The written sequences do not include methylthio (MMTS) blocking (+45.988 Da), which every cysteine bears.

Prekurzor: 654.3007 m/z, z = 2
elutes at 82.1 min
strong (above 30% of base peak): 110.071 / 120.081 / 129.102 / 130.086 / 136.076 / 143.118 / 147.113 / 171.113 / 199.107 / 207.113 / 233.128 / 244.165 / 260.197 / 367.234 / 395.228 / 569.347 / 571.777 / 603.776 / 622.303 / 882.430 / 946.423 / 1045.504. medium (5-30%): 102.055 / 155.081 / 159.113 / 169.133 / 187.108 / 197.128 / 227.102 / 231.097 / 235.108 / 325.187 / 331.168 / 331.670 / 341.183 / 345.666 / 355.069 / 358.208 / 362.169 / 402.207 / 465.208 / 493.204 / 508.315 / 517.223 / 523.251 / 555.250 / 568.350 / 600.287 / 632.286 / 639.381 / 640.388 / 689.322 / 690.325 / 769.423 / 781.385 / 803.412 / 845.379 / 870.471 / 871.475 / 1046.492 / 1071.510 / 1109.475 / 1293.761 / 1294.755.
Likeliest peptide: TPYTIM(+15.99)FGPDK and a sodium ion in place of a proton (+21.982 Da), position not fixed by the fragments, 0.90
From protein: Calnexin (CANX, P27824) | Residues: 183-193
Fragment annotation: 120.081: immonium F, 171.113: a2, 147.113: y1, 136.076: immonium Y, 129.102: y1-H2O, 603.776: y10++, 571.777: y10-CH4SO++, 882.430: y8-CH4SO, 622.303: p-CH4SO++, 946.423: y8, 130.086: y1-NH3, 199.107: b2, 1109.475: y9, 523.251: y9-CH4SO++, 845.379: y7, 465.208: y8-NH3++, 362.169: b3, 555.250: y9++, 781.385: y7-CH4SO

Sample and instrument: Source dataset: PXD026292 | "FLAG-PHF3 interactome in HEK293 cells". The sample was taken from Homo sapiens. The sample: strain: HEK293T; material: cells (anti-FLAG immunoprecipitate); treatment: empty vector control; time: 48 h after transfection; extract: glycine eluate, trypsin digest. enzyme=trypsin. The measurements used Q Exactive as the mass spectrometer and HCD for fragmentation.